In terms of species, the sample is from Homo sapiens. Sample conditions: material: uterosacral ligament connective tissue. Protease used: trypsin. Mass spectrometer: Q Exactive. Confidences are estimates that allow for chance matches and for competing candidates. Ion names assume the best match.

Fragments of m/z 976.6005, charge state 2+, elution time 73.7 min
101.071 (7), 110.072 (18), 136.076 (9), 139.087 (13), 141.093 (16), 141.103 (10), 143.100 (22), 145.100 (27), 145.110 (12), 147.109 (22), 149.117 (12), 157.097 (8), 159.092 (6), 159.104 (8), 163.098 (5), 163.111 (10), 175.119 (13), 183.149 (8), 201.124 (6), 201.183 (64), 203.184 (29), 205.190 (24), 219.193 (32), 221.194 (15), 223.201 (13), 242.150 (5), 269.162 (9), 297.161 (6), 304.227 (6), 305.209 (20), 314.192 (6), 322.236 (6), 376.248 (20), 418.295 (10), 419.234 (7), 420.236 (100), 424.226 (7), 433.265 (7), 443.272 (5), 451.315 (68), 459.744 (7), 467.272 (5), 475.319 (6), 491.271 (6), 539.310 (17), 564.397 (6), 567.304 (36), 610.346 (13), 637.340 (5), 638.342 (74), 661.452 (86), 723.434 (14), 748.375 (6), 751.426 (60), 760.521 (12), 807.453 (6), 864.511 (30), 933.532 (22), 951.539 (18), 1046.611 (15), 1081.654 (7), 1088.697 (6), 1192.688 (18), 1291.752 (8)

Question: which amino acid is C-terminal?
The residue is lysine (K).

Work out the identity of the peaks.
mz,ion
101.071,immonium Q
201.124,int LS
242.150,int LQ
305.209,cleaved tag
420.236,b1
451.315,y1
539.310,a2
564.397,y2
567.304,b2
610.346,a3
638.342,b3
661.452,y3
723.434,a4
751.426,b4
760.521,y4
864.511,b5
933.532,b6-H2O
951.539,b6
1046.611,b7-H2O
1088.697,y7
1192.688,b8
1291.752,b9

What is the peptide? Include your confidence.
  (+304.21)-DFALLSLQVPLK(+304.21) | 0.99

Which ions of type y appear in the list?
y1, y2, y3, y4 and y7.

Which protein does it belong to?
Complement C4-A (C4A, P0C0L4), residues 81 to 92 (not unique: other genes encoding it, 1).

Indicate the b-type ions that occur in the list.
b1, b2, b3, b4, b5, b6, b8 and b9.